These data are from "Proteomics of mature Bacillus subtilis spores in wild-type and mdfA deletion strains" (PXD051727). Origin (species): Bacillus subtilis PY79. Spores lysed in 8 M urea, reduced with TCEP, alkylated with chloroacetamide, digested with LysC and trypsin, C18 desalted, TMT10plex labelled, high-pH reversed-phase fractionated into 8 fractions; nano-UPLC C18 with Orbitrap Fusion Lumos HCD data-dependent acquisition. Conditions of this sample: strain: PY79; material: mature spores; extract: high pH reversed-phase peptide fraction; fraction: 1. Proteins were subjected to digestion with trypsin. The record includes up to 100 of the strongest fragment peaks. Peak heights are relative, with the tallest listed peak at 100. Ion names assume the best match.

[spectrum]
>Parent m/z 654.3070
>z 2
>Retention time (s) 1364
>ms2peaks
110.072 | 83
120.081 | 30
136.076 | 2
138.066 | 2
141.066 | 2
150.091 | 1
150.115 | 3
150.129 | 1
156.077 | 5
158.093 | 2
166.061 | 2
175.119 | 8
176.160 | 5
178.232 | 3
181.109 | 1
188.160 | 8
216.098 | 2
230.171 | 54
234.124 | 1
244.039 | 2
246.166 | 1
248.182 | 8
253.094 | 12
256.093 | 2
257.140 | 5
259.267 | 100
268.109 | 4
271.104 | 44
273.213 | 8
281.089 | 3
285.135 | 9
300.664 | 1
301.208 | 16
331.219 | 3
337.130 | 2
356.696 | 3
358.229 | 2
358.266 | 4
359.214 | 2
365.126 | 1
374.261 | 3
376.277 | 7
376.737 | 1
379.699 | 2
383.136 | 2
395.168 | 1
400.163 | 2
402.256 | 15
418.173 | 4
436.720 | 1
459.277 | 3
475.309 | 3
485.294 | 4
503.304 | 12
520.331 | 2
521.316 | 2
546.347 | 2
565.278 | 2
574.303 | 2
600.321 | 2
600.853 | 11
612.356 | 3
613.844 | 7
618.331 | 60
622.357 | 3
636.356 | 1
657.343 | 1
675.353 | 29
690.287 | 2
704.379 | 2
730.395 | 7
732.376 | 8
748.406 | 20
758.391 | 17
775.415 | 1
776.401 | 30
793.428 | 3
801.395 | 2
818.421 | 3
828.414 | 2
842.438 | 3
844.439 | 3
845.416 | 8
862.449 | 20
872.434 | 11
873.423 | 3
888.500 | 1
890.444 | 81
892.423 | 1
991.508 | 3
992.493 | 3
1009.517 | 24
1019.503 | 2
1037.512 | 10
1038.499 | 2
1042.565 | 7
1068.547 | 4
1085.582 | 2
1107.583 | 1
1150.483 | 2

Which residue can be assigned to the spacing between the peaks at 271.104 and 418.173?
The gap comes to 147.069. The residue that fits is phenylalanine (F), residue mass 147.068.

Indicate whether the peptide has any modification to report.
Yes, record a TMT 6/10/11-plex tag on the N-terminus.

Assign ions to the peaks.
110.072 → imm(H)
120.081 → imm(F)
216.098 → internal-TN
230.171 → intact tag
253.094 → y2-H2O+
257.140 → internal-FH-CO
271.104 → y2+
273.213 → a1+
285.135 → internal-FH
301.208 → b1+
337.130 → y6-NH3++
374.261 → a2+
400.163 → y3-H2O+
402.256 → b2+
418.173 → y3+
475.309 → a3+
485.294 → b3-H2O+
503.304 → b3+
600.321 → b4-H2O+
618.331 → b4+
657.343 → b5-H2O+
675.353 → b5+
690.287 → y6+
748.406 → a6+
758.391 → b6-H2O+
776.401 → b6+
862.449 → a7+
872.434 → b7-H2O+
873.423 → b7-NH3+
890.444 → b7+
1009.517 → a8+
1019.503 → b8-H2O+
1037.512 → b8+

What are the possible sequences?
(+229.16)-ATTDGTNFHD, high

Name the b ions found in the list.
b1, b2, b3, b4, b5, b6, b7 and b8.

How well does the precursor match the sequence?
The calculated m/z is 654.3069, so the error is +0.2 ppm.

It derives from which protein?
Sulfite reductase [NADPH] hemoprotein beta-component (cysI, O32213), residues 562 to 571.

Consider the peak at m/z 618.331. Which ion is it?
Peak at m/z 618.331, assigned b4+: the first 4 residues (ATTD), charge 1+.